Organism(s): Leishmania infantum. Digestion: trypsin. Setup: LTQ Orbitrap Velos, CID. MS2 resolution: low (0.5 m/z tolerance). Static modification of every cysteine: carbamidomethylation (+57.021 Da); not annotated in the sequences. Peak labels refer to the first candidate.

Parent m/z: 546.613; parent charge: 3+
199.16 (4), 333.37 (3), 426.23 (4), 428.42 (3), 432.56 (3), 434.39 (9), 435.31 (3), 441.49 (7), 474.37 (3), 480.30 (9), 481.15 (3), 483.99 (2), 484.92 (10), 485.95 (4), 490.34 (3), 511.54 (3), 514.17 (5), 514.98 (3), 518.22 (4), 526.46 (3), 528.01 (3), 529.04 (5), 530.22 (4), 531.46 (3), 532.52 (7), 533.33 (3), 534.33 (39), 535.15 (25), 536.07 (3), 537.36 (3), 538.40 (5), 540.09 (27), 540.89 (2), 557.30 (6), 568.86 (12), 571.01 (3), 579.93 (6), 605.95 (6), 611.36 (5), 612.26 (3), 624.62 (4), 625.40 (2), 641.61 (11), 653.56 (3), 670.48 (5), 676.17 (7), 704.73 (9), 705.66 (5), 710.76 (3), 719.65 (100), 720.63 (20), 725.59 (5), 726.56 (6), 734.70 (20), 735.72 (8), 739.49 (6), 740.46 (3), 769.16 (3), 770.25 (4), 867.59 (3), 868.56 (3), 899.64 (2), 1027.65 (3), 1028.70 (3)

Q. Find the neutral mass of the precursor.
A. 1636.817 Da, which is the difference m/z − 1.00728 multiplied by 3.

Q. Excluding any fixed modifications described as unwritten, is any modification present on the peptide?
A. No modification to report.

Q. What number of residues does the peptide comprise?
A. 15 residues in total.

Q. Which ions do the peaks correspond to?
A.
y3 +DAK 333.37
y4 +F 480.30
y5 +M 611.36
y6 +Q 739.49
y7 +Q 867.59
y7(2+) 434.39
y8(2+) +T 484.92
y10(2+) +EL 605.95
y11(2+) +A 641.61
y13(2+) +SV 734.70
b5 428.42
b6 +E 557.30
b7 +L 670.48
b9 +TQ 899.64
b10 +Q 1027.65
y4 M+1 481.15
y6 M+1 740.46

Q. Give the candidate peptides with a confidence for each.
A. {"GLSVAELTQQMFDAK": "secure, 99%"}